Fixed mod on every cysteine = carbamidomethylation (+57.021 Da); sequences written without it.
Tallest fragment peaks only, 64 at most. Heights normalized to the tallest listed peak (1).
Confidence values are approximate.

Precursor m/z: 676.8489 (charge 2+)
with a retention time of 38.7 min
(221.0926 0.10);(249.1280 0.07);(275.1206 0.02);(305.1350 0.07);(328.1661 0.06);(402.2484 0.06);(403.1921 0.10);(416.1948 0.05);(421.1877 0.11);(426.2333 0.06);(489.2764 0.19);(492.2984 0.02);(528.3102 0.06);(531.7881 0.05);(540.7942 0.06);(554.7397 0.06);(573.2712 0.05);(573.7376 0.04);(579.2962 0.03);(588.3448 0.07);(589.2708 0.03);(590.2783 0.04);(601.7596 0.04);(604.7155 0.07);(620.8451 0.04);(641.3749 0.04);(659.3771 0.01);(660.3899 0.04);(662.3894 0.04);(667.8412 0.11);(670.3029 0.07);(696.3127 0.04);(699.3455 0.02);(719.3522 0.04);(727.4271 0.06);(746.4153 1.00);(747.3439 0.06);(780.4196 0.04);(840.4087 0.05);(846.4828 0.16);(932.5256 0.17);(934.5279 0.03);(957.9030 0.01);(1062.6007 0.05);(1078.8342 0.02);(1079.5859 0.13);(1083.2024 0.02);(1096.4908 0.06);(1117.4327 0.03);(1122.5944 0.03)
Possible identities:
#1 SWFSVSAVSVQR (99%)
Cleavages seen: 7 of 11; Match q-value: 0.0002; From protein: LPS-assembly protein LptD (lptD, A0A0H3CA88); Residues: 388-399; Protein's organism: Caulobacter vibrioides; Stretches of unproven order: S1-W2, S4-V5, V10-R12
Peaks accounted for:
(221.0926 0.10) (none);(249.1280 0.07) (none);(275.1206 0.02) (none);(305.1350 0.07) (none);(328.1661 0.06) (none);(402.2484 0.06) (y3);(403.1921 0.10) (none);(416.1948 0.05) (none);(421.1877 0.11) (b3);(426.2333 0.06) (none);(489.2764 0.19) (y4);(492.2984 0.02) (none);(528.3102 0.06) (none);(531.7881 0.05) (y10-17^2+);(540.7942 0.06) (none);(554.7397 0.06) (none);(573.2712 0.05) (none);(573.7376 0.04) (none);(579.2962 0.03) (none);(588.3448 0.07) (y5);(589.2708 0.03) (b5-18);(590.2783 0.04) (none);(601.7596 0.04) (none);(604.7155 0.07) (none);(620.8451 0.04) (none);(641.3749 0.04) (y6-18);(659.3771 0.01) (y6);(660.3899 0.04) (none);(662.3894 0.04) (none);(667.8412 0.11) (parent-18^2+);(670.3029 0.07) (none);(696.3127 0.04) (none);(699.3455 0.02) (none);(719.3522 0.04) (none);(727.4271 0.06) (none);(746.4153 1.00) (y7);(747.3439 0.06) (b7-18);(780.4196 0.04) (none);(840.4087 0.05) (none);(846.4828 0.16) (none);(932.5256 0.17) (y9);(934.5279 0.03) (none);(957.9030 0.01) (none);(1062.6007 0.05) (none);(1078.8342 0.02) (none);(1079.5859 0.13) (y10);(1083.2024 0.02) (none);(1096.4908 0.06) (none);(1117.4327 0.03) (none);(1122.5944 0.03) (none)

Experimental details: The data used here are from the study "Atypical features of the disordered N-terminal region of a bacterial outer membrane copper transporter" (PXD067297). Organism of origin: Caulobacter vibrioides NA1000. Recorded for this sample: strain: NA1000; medium: PYE. The digesting enzyme was trypsin. Data acquired on timsTOF Pro.